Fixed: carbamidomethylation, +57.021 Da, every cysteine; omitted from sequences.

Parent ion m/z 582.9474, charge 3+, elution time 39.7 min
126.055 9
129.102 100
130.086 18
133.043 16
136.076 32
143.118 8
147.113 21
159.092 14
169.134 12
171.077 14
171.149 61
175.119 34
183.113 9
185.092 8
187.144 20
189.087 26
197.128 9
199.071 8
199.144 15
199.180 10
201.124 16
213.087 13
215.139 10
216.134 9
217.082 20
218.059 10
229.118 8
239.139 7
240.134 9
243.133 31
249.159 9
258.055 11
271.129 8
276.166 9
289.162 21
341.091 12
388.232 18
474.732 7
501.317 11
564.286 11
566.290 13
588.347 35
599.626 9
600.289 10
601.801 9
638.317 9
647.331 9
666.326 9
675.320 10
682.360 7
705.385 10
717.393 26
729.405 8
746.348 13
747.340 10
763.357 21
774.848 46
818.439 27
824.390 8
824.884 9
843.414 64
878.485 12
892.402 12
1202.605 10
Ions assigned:
ion	m/z
y1	175.119
y2	289.162
y6	843.414
y10	1202.605
y10^2	601.801
y11^2	666.326
y13^2	774.848
y14^2	824.390
b2	199.144
y9-H2O^2	564.286
a2	171.149
immonium C(cam)	133.043
immonium Y	136.076
Interpretation: VVGCEGSSKPFFYNR
Reliability: 99%
PTMs: only the fixed ones
Precursor error: +0.5 ppm
Cleavages seen: 7 of 14
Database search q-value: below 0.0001
Protein match: Intermembrane lipid transfer protein VPS13C (VPS13C, Q709C8)
Organism: Homo sapiens
Neutral mass: 1745.820 Da

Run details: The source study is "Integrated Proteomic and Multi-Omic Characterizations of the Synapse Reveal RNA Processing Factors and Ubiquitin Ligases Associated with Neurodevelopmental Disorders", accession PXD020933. Species listed for the study: Homo sapiens and Mus musculus. Recorded for this sample: strain: hiPSC-derived induced neurons; material: induced neurons; time: 3 weeks; extract: postsynaptic density fraction. Peptides were generated by digestion with trypsin. Measured on Q Exactive (HCD).